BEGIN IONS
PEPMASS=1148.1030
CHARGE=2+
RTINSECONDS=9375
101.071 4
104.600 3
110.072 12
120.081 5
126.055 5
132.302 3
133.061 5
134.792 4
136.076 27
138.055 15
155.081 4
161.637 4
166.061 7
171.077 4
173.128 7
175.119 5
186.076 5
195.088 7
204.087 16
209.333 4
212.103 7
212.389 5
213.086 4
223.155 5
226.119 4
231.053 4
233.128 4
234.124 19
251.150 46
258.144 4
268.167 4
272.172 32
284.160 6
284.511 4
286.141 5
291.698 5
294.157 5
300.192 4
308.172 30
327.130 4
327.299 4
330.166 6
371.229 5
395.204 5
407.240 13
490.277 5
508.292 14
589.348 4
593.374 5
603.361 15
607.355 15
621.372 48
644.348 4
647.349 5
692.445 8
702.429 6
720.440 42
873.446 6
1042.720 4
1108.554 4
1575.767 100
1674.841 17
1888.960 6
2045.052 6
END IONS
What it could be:
1. LHGVTLVPIEEFSPEFVEPR | very high
Formula: C107H163N25O31 | Error: -1.4 ppm | Bond coverage: 10 of 19 | From protein: Laminin subunit alpha-5 (LAMA5, O15230) | Organism: Homo sapiens | Specificity: one end was not made by the enzyme | Order not shown by the fragments: L1-H2, P8-S13, P14-E15, F16-E18
Labelled peaks: 175.119 is y1+, 272.172 is y2+, 647.349 is y5+, 873.446 is y7+, 1575.767 is y13+, 1674.841 is y14+, 1888.960 is y16+, 2045.052 is y18+, 251.150 is b2+, 308.172 is b3+, 407.240 is b4+, 508.292 is b5+, 621.372 is b6+, 720.440 is b7+, 490.277 is b5-H2O+, 603.361 is b6-H2O+, 702.429 is b7-H2O+, 223.155 is a2+, 593.374 is a6+, 692.445 is a7+, 195.088 is internal HG, 258.144 is internal GVT, 294.157 is internal HGV, 371.229 is internal GVTL, 395.204 is internal HGVT, 110.072 is imm H, 120.081 is imm F

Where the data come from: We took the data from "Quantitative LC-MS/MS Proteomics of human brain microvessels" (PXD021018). Source organism: Homo sapiens. Brain microvessel protein solubilised with sodium deoxycholate, FASP digestion with Lys-C and trypsin, C18 desalting; 180 min reversed-phase gradient on UltiMate 3000 nanoLC coupled to Q Exactive HF, positive mode data-dependent acquisition. The enzyme used for digestion was trypsin. Spectra from Q Exactive HF, fragmentation method HCD.